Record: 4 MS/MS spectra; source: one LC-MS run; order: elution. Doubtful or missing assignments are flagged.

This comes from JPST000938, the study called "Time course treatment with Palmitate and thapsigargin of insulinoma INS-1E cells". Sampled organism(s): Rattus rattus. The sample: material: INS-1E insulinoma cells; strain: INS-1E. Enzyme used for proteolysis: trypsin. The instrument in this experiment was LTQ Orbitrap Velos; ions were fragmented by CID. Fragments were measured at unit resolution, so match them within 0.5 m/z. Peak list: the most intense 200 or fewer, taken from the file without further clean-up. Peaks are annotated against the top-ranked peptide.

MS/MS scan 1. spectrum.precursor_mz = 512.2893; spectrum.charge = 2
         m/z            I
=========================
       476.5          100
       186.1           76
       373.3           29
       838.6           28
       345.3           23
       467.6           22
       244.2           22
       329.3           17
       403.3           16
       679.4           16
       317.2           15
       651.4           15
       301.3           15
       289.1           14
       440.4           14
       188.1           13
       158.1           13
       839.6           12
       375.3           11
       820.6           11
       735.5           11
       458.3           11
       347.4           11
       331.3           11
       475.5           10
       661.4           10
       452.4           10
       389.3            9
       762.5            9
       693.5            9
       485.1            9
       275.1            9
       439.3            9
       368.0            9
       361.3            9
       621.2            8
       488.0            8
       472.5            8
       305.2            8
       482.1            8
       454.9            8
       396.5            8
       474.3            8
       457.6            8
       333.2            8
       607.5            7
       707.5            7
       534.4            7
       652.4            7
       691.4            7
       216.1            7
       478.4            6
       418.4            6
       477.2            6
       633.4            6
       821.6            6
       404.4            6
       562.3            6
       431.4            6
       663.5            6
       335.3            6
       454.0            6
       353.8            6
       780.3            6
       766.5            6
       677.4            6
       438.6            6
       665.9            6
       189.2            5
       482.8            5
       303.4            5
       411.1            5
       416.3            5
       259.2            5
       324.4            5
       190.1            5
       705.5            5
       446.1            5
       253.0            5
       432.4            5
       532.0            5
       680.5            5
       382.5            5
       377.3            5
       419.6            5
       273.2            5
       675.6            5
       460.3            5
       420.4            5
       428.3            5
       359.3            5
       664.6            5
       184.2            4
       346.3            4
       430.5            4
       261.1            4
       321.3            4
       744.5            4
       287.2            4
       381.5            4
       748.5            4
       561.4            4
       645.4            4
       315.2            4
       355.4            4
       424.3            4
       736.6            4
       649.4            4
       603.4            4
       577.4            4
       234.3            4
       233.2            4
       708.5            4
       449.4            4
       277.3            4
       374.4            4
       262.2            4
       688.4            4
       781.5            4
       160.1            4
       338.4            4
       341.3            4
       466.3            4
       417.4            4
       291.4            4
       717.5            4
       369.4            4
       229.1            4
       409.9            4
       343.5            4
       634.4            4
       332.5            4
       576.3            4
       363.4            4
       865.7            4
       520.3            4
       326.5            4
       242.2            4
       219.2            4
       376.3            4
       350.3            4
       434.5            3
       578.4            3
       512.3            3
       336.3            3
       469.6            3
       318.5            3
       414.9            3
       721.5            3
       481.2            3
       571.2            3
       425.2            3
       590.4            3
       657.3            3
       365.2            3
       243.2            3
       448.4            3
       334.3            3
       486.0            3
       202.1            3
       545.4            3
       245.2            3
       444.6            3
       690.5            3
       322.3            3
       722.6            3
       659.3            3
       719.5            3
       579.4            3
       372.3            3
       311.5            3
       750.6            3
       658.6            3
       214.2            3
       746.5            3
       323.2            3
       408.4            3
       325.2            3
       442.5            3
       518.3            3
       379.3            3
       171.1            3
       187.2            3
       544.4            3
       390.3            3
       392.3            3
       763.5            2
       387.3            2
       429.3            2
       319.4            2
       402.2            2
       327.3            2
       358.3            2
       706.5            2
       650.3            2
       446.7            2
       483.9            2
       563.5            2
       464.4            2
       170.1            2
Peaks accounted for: no assignments
Likeliest peptide: unknown
Observed mass: 1022.564 Da

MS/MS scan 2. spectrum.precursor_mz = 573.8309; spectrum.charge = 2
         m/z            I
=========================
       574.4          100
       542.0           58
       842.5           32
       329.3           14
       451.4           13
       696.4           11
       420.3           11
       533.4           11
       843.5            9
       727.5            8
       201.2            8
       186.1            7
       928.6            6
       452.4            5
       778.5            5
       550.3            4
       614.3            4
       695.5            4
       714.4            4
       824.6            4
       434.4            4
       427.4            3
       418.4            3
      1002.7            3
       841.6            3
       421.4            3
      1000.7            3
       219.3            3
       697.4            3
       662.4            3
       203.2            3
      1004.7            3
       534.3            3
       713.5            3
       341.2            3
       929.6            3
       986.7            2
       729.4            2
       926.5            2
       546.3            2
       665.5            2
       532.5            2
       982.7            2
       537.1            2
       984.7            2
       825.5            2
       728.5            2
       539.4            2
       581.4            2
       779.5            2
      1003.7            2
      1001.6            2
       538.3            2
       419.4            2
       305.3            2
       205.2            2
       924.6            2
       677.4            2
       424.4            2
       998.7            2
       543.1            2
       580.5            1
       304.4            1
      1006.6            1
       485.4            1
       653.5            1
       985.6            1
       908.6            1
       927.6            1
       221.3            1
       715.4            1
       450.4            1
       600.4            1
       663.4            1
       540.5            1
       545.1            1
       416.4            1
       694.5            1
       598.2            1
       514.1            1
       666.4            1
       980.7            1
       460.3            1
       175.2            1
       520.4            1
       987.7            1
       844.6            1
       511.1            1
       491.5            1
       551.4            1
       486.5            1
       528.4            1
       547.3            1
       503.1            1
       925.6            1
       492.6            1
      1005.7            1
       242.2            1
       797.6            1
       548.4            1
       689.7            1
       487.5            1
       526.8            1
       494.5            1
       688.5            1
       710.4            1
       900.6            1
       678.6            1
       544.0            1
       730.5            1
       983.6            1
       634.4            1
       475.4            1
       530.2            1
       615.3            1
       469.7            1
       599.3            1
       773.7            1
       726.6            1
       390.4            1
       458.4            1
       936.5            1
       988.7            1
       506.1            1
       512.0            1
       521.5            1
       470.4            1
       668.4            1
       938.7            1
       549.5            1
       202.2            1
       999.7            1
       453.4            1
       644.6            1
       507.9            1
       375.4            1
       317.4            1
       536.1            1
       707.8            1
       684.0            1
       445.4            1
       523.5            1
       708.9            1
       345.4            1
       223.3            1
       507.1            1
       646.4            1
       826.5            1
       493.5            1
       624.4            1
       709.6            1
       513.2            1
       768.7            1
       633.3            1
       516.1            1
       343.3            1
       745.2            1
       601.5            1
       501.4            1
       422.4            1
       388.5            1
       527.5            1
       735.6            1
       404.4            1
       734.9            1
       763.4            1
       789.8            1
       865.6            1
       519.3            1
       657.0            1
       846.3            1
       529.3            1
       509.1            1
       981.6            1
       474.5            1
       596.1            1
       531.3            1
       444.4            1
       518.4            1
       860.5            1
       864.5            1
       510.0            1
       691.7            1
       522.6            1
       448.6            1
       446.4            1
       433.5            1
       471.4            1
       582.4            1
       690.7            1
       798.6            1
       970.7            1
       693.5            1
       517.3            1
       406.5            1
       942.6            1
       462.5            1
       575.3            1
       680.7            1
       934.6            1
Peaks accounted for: no assignments
Likeliest peptide: no peptide assigned
Observed mass: 1145.647 Da

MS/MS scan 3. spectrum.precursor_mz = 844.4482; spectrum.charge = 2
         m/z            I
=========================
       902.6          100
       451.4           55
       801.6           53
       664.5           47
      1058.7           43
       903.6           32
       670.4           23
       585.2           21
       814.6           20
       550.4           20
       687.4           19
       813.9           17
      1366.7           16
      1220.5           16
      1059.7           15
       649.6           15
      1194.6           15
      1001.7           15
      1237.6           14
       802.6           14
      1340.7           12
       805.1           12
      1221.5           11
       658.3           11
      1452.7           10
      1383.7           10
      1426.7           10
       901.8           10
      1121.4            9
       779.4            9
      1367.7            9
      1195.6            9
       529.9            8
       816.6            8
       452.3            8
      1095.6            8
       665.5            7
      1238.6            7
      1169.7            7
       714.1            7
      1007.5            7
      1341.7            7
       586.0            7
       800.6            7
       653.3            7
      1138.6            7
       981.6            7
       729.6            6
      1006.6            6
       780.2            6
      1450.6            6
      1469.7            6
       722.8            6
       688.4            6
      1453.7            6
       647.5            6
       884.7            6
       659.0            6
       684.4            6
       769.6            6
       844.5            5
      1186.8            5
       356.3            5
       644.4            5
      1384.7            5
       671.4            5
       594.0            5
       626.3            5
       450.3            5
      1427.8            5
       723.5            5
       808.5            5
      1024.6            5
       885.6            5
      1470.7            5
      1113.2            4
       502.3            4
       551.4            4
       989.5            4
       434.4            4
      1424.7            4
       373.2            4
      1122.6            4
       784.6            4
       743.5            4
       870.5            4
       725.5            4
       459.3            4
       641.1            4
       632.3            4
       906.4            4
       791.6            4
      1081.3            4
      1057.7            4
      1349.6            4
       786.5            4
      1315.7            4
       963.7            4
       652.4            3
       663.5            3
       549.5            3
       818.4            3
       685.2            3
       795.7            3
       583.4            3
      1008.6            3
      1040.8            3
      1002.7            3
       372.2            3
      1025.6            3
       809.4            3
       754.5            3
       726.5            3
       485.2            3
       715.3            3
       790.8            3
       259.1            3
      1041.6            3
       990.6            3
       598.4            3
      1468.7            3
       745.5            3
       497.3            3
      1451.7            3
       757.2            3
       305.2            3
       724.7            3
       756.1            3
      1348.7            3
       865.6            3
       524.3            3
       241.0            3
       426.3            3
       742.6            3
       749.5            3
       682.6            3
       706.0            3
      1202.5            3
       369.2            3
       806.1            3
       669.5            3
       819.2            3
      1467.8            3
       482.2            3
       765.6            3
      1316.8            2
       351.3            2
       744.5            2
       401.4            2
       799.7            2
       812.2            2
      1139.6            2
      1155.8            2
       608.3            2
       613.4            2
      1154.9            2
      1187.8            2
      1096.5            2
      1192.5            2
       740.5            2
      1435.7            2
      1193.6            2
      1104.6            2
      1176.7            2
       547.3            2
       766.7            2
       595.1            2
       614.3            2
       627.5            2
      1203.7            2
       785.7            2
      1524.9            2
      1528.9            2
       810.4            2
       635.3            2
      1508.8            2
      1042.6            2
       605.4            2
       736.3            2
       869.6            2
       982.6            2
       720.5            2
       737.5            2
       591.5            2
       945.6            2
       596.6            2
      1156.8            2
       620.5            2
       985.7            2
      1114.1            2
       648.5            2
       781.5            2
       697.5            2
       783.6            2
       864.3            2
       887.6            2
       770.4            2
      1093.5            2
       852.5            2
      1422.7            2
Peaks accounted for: {"451.4": "y1 +K(itraq8)", "800.6": "y4 +LVH", "887.6": "y5 +S", "1001.7": "y6 +N", "1058.7": "y7 +G", "529.9": "y7 2+", "1186.8": "y9 +GA", "502.3": "b4", "801.6": "b8", "1237.6": "b12", "485.2": "b4-NH3", "1220.5": "b12-NH3", "373.2": "a3", "670.4": "b7-NH3 or y3-NH3", "687.4": "b7 or y3", "452.3": "y1 13C", "802.6": "b8 13C", "1002.7": "y6 13C", "1059.7": "y7 13C", "1187.8": "y9 13C", "1221.5": "b12-NH3 13C", "1238.6": "b12 13C"}
Likeliest peptide: (ac)-RDSTGAGNSLVHK(itraq8) (50%) or other (50%)
Observed mass: 1686.882 Da

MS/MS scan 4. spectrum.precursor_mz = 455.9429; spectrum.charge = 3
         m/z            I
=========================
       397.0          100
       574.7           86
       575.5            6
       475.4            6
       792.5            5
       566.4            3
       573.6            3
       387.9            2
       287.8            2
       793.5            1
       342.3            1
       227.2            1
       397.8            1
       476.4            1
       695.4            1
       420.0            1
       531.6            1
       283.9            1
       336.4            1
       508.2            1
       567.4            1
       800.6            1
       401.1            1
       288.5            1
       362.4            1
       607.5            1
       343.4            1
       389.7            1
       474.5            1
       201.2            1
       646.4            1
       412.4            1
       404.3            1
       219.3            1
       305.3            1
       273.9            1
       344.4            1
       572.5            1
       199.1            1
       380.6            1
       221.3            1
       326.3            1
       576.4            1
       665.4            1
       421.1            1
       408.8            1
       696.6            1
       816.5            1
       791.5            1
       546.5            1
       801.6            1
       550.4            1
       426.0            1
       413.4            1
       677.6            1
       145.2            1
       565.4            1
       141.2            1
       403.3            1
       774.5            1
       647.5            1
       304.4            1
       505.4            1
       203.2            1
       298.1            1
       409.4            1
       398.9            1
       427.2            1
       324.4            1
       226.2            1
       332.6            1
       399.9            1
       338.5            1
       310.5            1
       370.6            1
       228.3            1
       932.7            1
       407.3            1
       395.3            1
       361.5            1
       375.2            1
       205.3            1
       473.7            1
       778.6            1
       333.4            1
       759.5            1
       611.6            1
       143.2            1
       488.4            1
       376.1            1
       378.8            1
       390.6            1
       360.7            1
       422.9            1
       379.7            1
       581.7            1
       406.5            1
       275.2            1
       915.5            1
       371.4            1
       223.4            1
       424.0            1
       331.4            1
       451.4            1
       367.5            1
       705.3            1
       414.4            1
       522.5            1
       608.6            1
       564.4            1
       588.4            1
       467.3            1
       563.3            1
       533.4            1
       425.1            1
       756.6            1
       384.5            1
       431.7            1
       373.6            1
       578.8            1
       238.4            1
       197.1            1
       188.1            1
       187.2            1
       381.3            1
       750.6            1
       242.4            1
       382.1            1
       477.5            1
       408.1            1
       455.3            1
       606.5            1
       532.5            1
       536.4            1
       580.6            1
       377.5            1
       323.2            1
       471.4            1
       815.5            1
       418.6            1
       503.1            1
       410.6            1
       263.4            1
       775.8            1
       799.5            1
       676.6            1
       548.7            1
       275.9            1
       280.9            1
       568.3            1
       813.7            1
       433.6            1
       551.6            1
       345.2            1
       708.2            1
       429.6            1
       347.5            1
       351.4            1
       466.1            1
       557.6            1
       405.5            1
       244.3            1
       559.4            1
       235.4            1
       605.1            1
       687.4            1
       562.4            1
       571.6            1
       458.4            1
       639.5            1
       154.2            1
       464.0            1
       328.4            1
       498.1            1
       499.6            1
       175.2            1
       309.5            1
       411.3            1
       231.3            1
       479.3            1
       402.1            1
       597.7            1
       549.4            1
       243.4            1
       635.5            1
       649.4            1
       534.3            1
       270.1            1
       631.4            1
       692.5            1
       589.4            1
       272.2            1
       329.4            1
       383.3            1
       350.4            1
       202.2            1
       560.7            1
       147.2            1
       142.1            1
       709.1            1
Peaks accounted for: {"566.4": "y2 +DK(itraq8)", "792.5": "y4 +PE", "397.0": "y4 2+", "475.4": "b2 +(itraq8)-GL", "574.7": "b3 +V", "476.4": "b2 13C", "567.4": "y2 13C", "575.5": "b3 13C", "793.5": "y4 13C"}
Likeliest peptide: (itraq8)-GLVPEDK(itraq8) (75%) or other (25%)
Observed mass: 1364.807 Da